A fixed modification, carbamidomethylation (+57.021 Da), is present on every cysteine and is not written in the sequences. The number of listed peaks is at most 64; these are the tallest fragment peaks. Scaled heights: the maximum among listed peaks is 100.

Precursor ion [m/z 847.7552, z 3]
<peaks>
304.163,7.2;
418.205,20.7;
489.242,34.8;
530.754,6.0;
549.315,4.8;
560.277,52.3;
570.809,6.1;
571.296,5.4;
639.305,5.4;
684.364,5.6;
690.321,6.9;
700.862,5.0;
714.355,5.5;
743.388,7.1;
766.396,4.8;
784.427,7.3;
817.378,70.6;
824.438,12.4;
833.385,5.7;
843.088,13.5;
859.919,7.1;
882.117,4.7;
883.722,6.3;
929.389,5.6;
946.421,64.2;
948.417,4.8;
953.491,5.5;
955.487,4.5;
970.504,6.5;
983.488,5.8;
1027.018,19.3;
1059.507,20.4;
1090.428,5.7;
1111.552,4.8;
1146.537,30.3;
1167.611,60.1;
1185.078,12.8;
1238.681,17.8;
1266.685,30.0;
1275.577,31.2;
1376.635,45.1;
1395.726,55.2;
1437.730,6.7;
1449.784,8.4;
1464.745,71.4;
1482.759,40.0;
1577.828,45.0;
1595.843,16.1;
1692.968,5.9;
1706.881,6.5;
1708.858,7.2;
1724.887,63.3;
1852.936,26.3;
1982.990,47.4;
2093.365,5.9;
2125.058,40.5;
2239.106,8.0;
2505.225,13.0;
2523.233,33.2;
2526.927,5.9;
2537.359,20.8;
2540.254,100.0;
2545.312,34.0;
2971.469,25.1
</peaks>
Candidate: AVIQHFQEK(+86.04)VESLEQEAANER (90%)
PTMs: hydroxyisobutyrylation on K9
Molecular formula: C109H173N31O39
Calculated monoisotopic mass: 2540.2507 Da
Bond coverage: 14 of 20
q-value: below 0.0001
Protein's organism: Mus musculus
Neutral mass: 2540.244 Da
Order not fixed by the main ion series: A1-H5, F6-Q7, E20-R21
Interpreted peaks:
<peaks>
304.163,7.2 (y2);
418.205,20.7 (y3);
489.242,34.8 (y4);
530.754,6.0 (n/a);
549.315,4.8 (b5);
560.277,52.3 (y5);
570.809,6.1 (n/a);
571.296,5.4 (n/a);
639.305,5.4 (n/a);
684.364,5.6 (n/a);
690.321,6.9 (n/a);
700.862,5.0 (n/a);
714.355,5.5 (n/a);
743.388,7.1 (n/a);
766.396,4.8 (n/a);
784.427,7.3 (n/a);
817.378,70.6 (y7);
824.438,12.4 (b7);
833.385,5.7 (n/a);
843.088,13.5 (n/a);
859.919,7.1 (n/a);
882.117,4.7 (n/a);
883.722,6.3 (n/a);
929.389,5.6 (y8-NH3);
946.421,64.2 (y8);
948.417,4.8 (n/a);
953.491,5.5 (b8);
955.487,4.5 (n/a);
970.504,6.5 (n/a);
983.488,5.8 (n/a);
1027.018,19.3 (b17++);
1059.507,20.4 (y9);
1090.428,5.7 (n/a);
1111.552,4.8 (n/a);
1146.537,30.3 (y10);
1167.611,60.1 (b9);
1185.078,12.8 (n/a);
1238.681,17.8 (a10);
1266.685,30.0 (b10);
1275.577,31.2 (y11);
1376.635,45.1 (n/a);
1395.726,55.2 (b11);
1437.730,6.7 (n/a);
1449.784,8.4 (n/a);
1464.745,71.4 (b12-H2O);
1482.759,40.0 (b12);
1577.828,45.0 (b13-H2O);
1595.843,16.1 (b13);
1692.968,5.9 (n/a);
1706.881,6.5 (b14-H2O);
1708.858,7.2 (n/a);
1724.887,63.3 (b14);
1852.936,26.3 (b15);
1982.990,47.4 (n/a);
2093.365,5.9 (n/a);
2125.058,40.5 (n/a);
2239.106,8.0 (n/a);
2505.225,13.0 (n/a);
2523.233,33.2 (n/a);
2526.927,5.9 (n/a);
2537.359,20.8 (n/a);
2540.254,100.0 (n/a);
2545.312,34.0 (n/a);
2971.469,25.1 (n/a)
</peaks>

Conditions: This sample is of Mus musculus origin. Conditions of this sample: material: kidney. The peptides come from proteins digested with trypsin. Run on timsTOF Pro. Fragment m/z values are singly charged equivalents where a charge could be assigned, and as recorded otherwise.